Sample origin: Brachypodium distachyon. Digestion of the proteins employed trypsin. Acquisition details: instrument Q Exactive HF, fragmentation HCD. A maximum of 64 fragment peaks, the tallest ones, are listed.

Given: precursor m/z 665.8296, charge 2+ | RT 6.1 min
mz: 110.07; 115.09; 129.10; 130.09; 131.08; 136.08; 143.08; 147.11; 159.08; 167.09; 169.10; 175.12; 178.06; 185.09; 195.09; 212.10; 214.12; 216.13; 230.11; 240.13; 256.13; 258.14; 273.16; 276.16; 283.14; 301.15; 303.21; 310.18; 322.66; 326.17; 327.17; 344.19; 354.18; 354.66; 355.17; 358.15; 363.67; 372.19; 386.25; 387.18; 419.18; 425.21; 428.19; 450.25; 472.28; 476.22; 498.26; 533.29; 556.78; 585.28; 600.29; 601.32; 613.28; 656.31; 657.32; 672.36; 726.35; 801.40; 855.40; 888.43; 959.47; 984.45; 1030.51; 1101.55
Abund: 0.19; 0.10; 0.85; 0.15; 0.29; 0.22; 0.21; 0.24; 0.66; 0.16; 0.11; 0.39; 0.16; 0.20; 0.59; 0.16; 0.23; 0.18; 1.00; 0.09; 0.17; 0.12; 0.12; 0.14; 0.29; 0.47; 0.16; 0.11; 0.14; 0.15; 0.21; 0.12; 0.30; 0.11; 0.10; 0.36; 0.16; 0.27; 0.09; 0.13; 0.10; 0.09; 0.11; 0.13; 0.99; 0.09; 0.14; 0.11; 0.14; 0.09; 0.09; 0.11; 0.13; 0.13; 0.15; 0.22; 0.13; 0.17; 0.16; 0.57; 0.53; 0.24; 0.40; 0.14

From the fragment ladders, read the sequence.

The precursor at m/z 665.8296 with charge 2+ has a neutral mass of 1329.645 Da.

For the y series, read from the C-terminus and start from water plus a proton (19.018):
y1 147.11: +128.09 = K
y2 276.16: +129.05 = E
y4 472.28: +196.12 = a gap (could be P + V, in either order)
y5 601.32: +129.04 = E
y6 672.36: +71.04 = A
y7 801.40: +129.04 = E
y8 888.43: +87.03 = S
y9 959.47: +71.04 = A
y10 1030.51: +71.04 = A
y11 1101.55: +71.04 = A
From: last y ion; to: whole peptide (MH+); difference: 229.10 = a gap (could be Q + T, in either order)

b series from the N-terminal end, starting value H+ (1.007):
b2 159.08: +158.07 = a gap (could be A + S, or G + T, in either order)
b3 230.11: +71.03 = A
b4 301.15: +71.04 = A
b5 372.19: +71.04 = A

These steps get as far as <gap 158.07>AAAASEAE<gap 196.12>EK, leaving the gaps open.

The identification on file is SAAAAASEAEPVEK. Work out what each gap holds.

SA accounts for the 158.07 gap (calc. 158.069).
PV accounts for the 196.12 gap (calc. 196.121).
The peptide's calculated mass is 1329.641 Da.

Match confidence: almost certain, 99%
Fragment annotation: 115.09: internal-AA-28; 129.10: y1-18; 130.09: y1-17; 131.08: a2; 143.08: internal-AA; 147.11: y1; 159.08: b2; 212.10: b3-18; 214.12: internal-AAA; 230.11: b3; 258.14: y2-18; 273.16: a4; 276.16: y2; 283.14: b4-18; 301.15: b4; 326.17: internal-EPV; 344.19: a5; 354.18: b5-18; 372.19: b5; 425.21: b6-18; 472.28: y4; 601.32: y5; 657.32: parent-17^2+; 672.36: y6; 801.40: y7; 888.43: y8; 959.47: y9; 1030.51: y10; 1101.55: y11